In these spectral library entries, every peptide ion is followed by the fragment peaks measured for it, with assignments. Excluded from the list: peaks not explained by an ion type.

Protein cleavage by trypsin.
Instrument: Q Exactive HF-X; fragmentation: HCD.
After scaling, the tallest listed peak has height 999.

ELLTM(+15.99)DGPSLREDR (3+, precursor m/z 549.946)
112.089	168	immonium R-NH3
157.112	141	y1-H2O
158.094	272	y1-NH3
175.122	999	y1
215.142	528	a2
243.136	198	b2
465.249	853	y8 2+
522.763	356	y9 2+
564.285	168	y10-CH4SO 2+
596.282	352	y10 2+
614.810	374	y11-CH4SO 2+
646.809	475	y11 2+
671.352	296	y5-NH3
703.350	281	y12 2+
How sure: firm, 99%